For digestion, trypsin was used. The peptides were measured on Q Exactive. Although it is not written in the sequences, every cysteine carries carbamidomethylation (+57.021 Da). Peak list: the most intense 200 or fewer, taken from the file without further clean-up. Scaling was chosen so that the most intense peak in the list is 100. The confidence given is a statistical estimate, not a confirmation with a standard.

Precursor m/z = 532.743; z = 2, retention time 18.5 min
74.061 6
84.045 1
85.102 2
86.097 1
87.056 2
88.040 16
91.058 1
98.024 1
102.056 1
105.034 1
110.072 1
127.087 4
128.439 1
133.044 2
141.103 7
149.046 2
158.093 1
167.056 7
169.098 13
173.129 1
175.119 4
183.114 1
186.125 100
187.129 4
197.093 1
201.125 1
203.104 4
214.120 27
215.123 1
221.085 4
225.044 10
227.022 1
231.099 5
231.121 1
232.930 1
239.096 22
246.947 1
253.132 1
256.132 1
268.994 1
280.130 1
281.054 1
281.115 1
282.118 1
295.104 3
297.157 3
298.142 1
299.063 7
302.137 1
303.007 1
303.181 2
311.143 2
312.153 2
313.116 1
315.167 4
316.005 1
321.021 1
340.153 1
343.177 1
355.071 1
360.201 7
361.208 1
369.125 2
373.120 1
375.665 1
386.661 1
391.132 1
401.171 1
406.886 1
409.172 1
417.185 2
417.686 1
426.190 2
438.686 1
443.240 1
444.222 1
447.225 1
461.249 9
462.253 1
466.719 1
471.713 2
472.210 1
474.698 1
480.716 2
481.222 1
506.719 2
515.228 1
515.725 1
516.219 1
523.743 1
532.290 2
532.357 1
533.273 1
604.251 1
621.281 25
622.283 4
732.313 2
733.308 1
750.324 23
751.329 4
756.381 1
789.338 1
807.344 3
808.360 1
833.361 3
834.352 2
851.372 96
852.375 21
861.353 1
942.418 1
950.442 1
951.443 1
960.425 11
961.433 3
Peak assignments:
mz,ion
175.119,y1 +R
303.181,y3 +GA
360.201,y4 +G
461.249,y5 +T
621.281,y6 +C
311.143,y6++
750.324,y7 +E
375.665,y7++
851.372,y8 +T
426.190,y8++
950.442,y9 +V
214.120,b2 +NV
315.167,b3 +T
158.093,y1-NH3
343.177,y4-NH3
443.240,y5-H2O
444.222,y5-NH3
302.137,y6-H2O++
732.313,y7-H2O
833.361,y8-H2O
834.352,y8-NH3
417.185,y8-H2O++
466.719,y9-H2O++
197.093,b2-NH3
297.157,b3-H2O
298.142,b3-NH3
87.056,a1
186.125,a2
523.743,precursor-H2O++
173.129,int VT-CO
183.114,int VT-H2O
201.125,int VT
203.104,int TE-CO
231.099,int TE
373.120,int TEC-H2O
391.132,int TEC
74.061,Imm-T
84.045,Imm-E-H2O
102.056,Imm-E
133.044,Imm-C(cam)
187.129,a2 isotope
215.123,b2 isotope
361.208,y4 isotope
417.686,y8-H2O++ isotope
462.253,y5 isotope
622.283,y6 isotope
751.329,y7 isotope
852.375,y8 isotope
951.443,y9 isotope
Top hit: NVTECTGGAR (confidence 99%)
Modifications: only the fixed ones; Molecular formula: C40H69N15O17S; Theoretical neutral mass: 1063.4717 Da; Explained intensity: 72%; Order not fixed by the main ion series: G8-A9